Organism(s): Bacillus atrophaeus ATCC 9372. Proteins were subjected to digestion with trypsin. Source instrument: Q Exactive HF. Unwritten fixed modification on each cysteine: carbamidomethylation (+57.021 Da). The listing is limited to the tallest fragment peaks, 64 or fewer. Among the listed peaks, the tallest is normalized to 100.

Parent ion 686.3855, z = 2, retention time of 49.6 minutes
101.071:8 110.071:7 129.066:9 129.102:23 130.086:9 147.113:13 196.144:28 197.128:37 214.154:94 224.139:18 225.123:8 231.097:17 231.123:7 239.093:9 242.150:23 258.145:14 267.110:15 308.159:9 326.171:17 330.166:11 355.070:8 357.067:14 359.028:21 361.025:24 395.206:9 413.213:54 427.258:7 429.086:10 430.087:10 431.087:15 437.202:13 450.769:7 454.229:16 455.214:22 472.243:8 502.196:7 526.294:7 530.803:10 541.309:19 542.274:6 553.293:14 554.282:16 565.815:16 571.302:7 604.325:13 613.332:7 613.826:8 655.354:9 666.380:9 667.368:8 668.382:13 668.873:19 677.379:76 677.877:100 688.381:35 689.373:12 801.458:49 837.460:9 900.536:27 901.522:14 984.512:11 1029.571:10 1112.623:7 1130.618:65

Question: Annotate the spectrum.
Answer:
precursor-17^2	677.88
a2	214.15
precursor-18^2	677.38
y9	1130.62
y3	413.21
y6	801.46
y5	688.38
y7	900.54
b2	242.15
y1-18	129.10
b4-17	455.21
y4	541.31
b2-18	224.14
b3-17	326.17
int(TE)	231.10
b4-18	454.23
b5-17	554.28
y9^2	565.82
int(HE)	267.11
y2-18	258.15
b5-18	553.29
y1	147.11
b10-18^2	604.33
int(TEV)	330.17
y8	1029.57
y1-17	130.09
y3-18	395.21
b6-18	666.38
a1	101.07
b4	472.24
b6-17	667.37
b2-17	225.12
H immonium	110.07
y7^2	450.77
b5	571.30
b10^2	613.33
int(FKHE)	542.27

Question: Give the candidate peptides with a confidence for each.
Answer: QITEVLFKHEK [99%]

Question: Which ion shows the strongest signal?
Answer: m/z 677.877 is due to precursor-17^2, that is, the whole peptide after loss of ammonia.